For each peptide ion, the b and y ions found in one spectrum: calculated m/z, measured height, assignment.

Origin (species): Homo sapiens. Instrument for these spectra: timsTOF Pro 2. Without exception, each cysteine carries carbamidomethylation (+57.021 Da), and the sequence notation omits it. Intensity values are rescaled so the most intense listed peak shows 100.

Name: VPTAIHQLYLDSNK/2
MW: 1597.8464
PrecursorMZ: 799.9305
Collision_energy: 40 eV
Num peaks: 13
348.19 47 y3
463.21 69 y4
482.30 100 b5
619.36 66 b6
739.36 38 y6
747.41 44 b7
852.45 34 y7
860.50 17 b8
980.50 78 y8
1023.56 7 b9
1117.56 26 y9
1301.68 7 y11
1402.73 16 y12

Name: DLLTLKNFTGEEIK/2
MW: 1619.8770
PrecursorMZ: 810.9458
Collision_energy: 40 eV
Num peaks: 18
229.12 54 b2
342.20 42 b3
389.24 33 y3
443.25 29 b4
518.28 64 y4
556.33 51 b5
575.30 43 y5
676.35 20 y6
798.47 33 b7
823.42 26 y7
937.46 100 y8
1065.56 35 y9
1103.61 56 b10
1178.64 34 y10
1232.65 43 b11
1279.69 50 y11
1361.69 17 b12
1392.77 27 y12

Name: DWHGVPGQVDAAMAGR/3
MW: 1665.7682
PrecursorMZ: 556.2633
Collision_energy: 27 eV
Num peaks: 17
434.22 29 y4
439.17 61 b3
439.20 29 b8++
488.74 65 b9++
496.19 32 b4
505.26 65 y5
546.25 50 b10++
576.29 55 y6
581.77 64 b11++
595.26 51 b5
691.32 41 y7
692.32 52 b6
749.34 53 b7
790.39 32 y8
877.40 100 b8
976.46 28 b9
1162.53 41 b11

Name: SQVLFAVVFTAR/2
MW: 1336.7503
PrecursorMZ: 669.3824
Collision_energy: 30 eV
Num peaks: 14
216.10 98 b2
315.17 100 b3
428.25 90 b4
494.27 29 y4
575.32 73 b5
593.34 71 y5
646.36 40 b6
692.41 62 y6
745.42 52 b7
763.45 29 y7
910.51 66 y8
1023.60 94 y9
1092.61 43 b10
1122.67 54 y10

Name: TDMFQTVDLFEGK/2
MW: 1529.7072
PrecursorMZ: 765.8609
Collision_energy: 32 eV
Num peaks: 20
204.13 88 y2
217.08 39 b2
333.18 46 y3
348.12 48 b3
480.25 52 y4
495.19 100 b4
593.33 47 y5
623.25 59 b5
708.36 58 y6
724.30 45 b6
807.42 33 y7
823.37 69 b7
908.47 34 y8
938.39 37 b8
1036.53 32 y9
1051.48 34 b9
1183.60 51 y10
1198.54 39 b10
1314.64 37 y11
1327.59 26 b11

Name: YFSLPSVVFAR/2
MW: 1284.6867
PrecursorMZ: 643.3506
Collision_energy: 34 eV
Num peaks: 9
311.14 31 b2
398.17 23 b3
492.29 18 y4
591.36 12 y5
678.39 21 y6
775.45 100 y7
888.53 13 y8
975.56 48 y9
1122.63 32 y10

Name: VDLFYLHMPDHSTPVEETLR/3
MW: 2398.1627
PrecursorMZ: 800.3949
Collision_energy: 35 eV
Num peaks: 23
215.10 100 b2
422.23 85 y7++
475.26 58 b4
584.80 82 y10++
638.32 63 b5
642.31 81 y11++
684.82 55 b11++
690.84 75 y12++
728.34 48 b12++
751.40 25 b6
756.36 49 y13++
778.86 55 b13++
824.89 32 y14++
843.46 53 y7
881.43 73 y15++
888.46 36 b7
944.50 27 y8
962.96 52 y16++
1005.97 43 b17++
1031.54 21 y9
1093.04 62 y18++
1168.60 45 y10
1380.68 44 y12

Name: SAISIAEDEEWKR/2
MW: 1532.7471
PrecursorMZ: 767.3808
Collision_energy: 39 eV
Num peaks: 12
359.19 100 b4
489.29 31 y3
543.31 86 b6
618.34 53 y4
672.36 67 b7
747.38 32 y5
862.41 98 y6
991.45 83 y7
1045.47 7 b10
1062.49 70 y8
1175.57 34 y9
1262.60 46 y10

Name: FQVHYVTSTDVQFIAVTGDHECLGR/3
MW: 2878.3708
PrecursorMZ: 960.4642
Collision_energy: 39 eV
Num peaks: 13
512.26 34 b4
675.32 42 b5
703.34 74 b12++
771.36 42 y6
774.39 62 b6
776.88 100 b13++
868.94 67 b15++
875.44 67 b7
886.38 57 y7
943.41 43 y8
962.47 48 b8
1184.57 97 y21++
1214.56 15 y11

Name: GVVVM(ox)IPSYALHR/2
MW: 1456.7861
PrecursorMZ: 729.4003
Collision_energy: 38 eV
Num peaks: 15
256.17 25 b3
312.18 18 y2
355.23 27 b4
425.26 23 y3
496.30 30 y4
502.27 28 b5
615.35 25 b6
659.36 10 y5
712.41 16 b7
746.39 15 y6
843.45 100 y7
956.53 45 y8
1103.57 21 y9
1202.64 18 y10
1301.70 10 y11

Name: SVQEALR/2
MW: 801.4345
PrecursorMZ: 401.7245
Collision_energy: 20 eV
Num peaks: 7
288.20 35 y2
315.17 13 b3
359.24 23 y3
444.21 29 b4
488.28 46 y4
616.34 100 y5
715.41 27 y6